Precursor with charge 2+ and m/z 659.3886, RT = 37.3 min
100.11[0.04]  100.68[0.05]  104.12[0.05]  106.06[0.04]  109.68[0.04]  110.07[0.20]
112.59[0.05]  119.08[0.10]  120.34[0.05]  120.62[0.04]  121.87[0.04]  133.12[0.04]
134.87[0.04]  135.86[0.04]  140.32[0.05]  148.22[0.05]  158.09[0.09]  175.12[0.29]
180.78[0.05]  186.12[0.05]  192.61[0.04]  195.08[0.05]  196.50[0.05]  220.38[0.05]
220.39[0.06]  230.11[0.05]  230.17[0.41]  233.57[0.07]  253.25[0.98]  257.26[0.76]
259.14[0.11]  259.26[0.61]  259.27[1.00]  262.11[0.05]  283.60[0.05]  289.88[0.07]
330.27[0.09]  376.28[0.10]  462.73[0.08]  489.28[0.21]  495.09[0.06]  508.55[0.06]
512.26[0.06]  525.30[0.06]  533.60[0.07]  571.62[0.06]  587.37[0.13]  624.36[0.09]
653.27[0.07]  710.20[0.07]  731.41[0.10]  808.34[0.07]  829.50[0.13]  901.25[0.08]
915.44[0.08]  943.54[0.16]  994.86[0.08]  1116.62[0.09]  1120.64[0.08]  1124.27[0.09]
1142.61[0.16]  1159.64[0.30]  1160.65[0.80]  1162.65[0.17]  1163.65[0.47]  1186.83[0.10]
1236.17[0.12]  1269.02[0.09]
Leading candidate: TQK[TMT6plex]LENVTR - weak
Measured neutral mass: 1316.763 Da
Interpreted peaks: 158.09 = y1-NH3; 175.12 = y1; 230.11 = b2; 230.17 = cleaved tag; 259.14 = y2-NH3; 489.28 = y4; 587.37 = b3; 731.41 = y6; 829.50 = b5; 943.54 = b6

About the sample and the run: The origin of the sample is Mytilus galloprovincialis. Experimental condition: run type: fraction series; material: hemocytes; tmt mix: 5 control and 5 Vibrio splendidus infected pools; fraction: high pH fraction 3. Digestion of the proteins employed trypsin. Source instrument: LTQ Orbitrap Elite.